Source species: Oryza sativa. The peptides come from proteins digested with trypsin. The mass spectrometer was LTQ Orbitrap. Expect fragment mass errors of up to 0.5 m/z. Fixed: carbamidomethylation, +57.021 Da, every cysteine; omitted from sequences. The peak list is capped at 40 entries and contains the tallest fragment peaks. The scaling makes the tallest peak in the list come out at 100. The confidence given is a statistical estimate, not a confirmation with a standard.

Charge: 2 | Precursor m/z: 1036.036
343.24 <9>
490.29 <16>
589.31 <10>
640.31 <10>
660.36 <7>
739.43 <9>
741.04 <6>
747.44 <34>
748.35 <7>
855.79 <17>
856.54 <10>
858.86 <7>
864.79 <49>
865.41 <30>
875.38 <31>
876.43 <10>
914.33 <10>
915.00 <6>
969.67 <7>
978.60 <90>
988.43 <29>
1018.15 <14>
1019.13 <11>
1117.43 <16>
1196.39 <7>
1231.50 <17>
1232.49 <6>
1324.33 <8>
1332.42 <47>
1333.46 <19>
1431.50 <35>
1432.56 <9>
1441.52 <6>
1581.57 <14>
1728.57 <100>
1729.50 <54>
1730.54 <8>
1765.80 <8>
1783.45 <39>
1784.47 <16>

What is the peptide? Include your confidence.
DKVPAEVTNEIQSAVSDLR
Conf.: almost certain

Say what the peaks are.
ion	m/z
b3	343.24
y4	490.29
y5	589.31
b6	640.31
y6	660.36
b7	739.43
y7	747.44
y7 M+1	748.35
y16-H2O^2	855.79
y16^2	864.79
y8	875.38
y8 M+1	876.43
y17^2	914.33
y18-H2O^2	969.67
y18^2	978.60
y9	988.43
y10	1117.43
b11	1196.39
y11	1231.50
y11 M+1	1232.49
b12	1324.33
y12	1332.42
y12 M+1	1333.46
y13	1431.50
y13 M+1	1432.56
b15	1581.57
y16	1728.57
y16 M+1	1729.50
b17-H2O	1765.80

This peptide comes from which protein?
Os09g0491772 protein (Os09g0491772, A0A0P0XPB1), residues 602 to 620.

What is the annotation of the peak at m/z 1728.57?
That's y16 at m/z 1728.57, in other words the last 16 residues (PAEVTNEIQSAVSDLR), charge 1+.